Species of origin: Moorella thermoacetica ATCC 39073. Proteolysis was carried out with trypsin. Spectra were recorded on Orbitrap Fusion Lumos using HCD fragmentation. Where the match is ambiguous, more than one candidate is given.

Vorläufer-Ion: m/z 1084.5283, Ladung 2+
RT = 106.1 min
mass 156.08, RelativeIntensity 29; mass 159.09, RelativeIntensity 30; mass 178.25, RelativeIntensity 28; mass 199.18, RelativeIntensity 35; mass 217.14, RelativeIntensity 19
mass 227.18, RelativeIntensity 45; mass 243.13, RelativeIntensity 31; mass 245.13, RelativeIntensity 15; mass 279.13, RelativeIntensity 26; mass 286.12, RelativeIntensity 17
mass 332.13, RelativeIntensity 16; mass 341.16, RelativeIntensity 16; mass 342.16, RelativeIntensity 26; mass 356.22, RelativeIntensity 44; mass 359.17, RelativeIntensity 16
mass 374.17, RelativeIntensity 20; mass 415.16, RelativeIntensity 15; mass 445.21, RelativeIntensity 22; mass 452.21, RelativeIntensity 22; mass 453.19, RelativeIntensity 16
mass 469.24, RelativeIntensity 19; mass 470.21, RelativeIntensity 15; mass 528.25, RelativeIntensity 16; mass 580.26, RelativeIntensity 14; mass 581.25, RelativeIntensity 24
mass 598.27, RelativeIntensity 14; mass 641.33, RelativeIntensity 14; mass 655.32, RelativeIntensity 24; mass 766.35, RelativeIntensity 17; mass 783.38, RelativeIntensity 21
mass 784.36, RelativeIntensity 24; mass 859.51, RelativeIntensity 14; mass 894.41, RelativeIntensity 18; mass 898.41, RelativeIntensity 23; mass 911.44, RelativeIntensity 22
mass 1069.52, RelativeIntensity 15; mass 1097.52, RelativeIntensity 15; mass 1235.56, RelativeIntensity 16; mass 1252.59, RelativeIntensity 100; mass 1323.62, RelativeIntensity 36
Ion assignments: 156.08 = y1, 159.09 = imm(W), 199.18 = a2, 227.18 = b2, 243.13 = int. LE, 332.13 = int. EMA, 341.16 = int. ATW-18, 342.16 = y2, 356.22 = b3, 359.17 = int. ATW, 374.17 = int. LEM, 445.21 = int. LEMA, 453.19 = y3-17, 469.24 = int. PSGLN, 580.26 = y4-18, 581.25 = y4-17, 598.27 = y4, 641.33 = b6-18, 655.32 = int. PSGLNW, 784.36 = y5, 1235.56 = y10-17, 1252.59 = y10, 1323.62 = y11
Best match: ILEMATWAPSGLNWQQWH
Probability: 0.99
Modified residues: none; Molecular formula: C101H142N26O26S; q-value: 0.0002; Order not shown by the fragments: M4-W7, P9-N13